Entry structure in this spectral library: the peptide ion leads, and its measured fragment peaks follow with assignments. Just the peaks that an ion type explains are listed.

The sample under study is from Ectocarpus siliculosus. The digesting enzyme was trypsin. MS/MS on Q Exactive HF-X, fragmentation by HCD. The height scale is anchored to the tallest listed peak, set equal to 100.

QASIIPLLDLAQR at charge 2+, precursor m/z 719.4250
101.071 4 [a1]
172.108 9 [a2]
173.129 3 [int. SI-CO]
175.119 7 [y1]
182.092 5 [b2-H2O]
183.077 3 [b2-NH3]
183.150 2 [int. IP-CO]
200.103 15 [b2]
201.123 3 [int. SI]
211.145 2 [int. IP]
254.152 3 [int. ASI-H2O]
269.124 10 [b3-H2O]
270.106 2 [b3-NH3]
272.161 3 [int. ASI]
287.135 8 [b3]
372.224 3 [a4]
374.213 1 [y3]
382.208 21 [b4-H2O]
383.192 11 [b4-NH3]
385.243 2 [int. ASII]
400.219 12 [b4]
439.258 2 [int. PLLD]
463.277 6 [y8 2+]
487.301 10 [y4]
495.291 9 [b5-H2O]
513.304 3 [b5]
602.328 4 [y5]
710.419 9 [parent-H2O 2+]
715.411 5 [y6]
828.491 3 [y7]
908.512 1 [y8-NH3]
925.546 100 [y8]
1038.630 17 [y9]
1151.715 4 [y10]
1238.751 13 [y11]
Match confidence: confident

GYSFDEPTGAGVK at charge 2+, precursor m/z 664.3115
102.056 17 [imm(E)]
120.081 39 [imm(F)]
129.103 33 [y1-H2O]
130.087 6 [y1-NH3]
131.082 7 [int. TG-CO]
136.076 81 [imm(Y)]
147.113 17 [y1]
159.077 5 [int. TG]
193.098 100 [a2]
207.113 41 [int. SF-CO]
221.092 41 [b2]
235.108 19 [int. SF]
245.077 8 [int. DE]
263.104 11 [int. FD]
290.113 18 [b3-H2O]
303.203 11 [y3]
308.124 23 [b3]
332.122 4 [int. SFD-H2O]
350.136 15 [int. SFD]
431.264 10 [y5]
483.255 4 [int. PTGAGV]
532.310 4 [y6]
552.210 4 [b5-H2O]
611.351 3 [y7-H2O]
629.362 76 [y7]
655.311 6 [parent-H2O 2+]
740.395 10 [y8-H2O]
758.406 22 [y8]
873.431 55 [y9]
1020.505 20 [y10]
1089.518 4 [y11-H2O]
1107.529 28 [y11]
Match confidence: confident